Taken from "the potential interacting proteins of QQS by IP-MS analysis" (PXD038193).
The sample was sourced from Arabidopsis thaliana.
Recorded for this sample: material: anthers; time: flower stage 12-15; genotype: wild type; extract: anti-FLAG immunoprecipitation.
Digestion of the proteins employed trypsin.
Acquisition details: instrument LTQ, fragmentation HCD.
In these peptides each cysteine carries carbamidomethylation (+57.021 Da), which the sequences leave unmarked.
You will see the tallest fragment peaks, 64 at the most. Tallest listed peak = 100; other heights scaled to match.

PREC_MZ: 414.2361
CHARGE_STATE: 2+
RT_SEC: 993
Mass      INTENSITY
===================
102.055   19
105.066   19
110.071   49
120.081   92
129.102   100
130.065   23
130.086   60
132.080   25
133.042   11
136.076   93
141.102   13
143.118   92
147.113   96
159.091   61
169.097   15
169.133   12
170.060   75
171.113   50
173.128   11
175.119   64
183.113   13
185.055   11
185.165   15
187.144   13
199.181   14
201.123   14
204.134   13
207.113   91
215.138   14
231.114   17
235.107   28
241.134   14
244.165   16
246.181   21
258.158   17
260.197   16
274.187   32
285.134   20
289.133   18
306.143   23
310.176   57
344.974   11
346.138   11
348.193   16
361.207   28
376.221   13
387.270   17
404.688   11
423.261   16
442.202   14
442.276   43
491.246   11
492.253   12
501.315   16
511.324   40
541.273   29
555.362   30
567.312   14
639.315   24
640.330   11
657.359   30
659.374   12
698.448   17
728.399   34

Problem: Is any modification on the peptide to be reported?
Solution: None to report.

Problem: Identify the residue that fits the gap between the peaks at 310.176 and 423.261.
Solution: The two peaks differ by 113.085; this matches leucine or isoleucine (L/I), residue mass 113.084.

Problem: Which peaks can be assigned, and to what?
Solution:
y1: 147.113
y2: 310.176
y3: 423.261
y5: 657.359
y6: 728.399
b2: 171.113
y1-H2O: 129.102
y1-NH3: 130.086
y5-NH3: 640.330
a2: 143.118
internal AAY: 306.143
internal AYI: 348.193
Y immonium: 136.076

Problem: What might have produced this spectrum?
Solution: VAAYIYK
Probability correct: 99%

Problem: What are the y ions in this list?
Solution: y1, y2, y3, y5 and y6.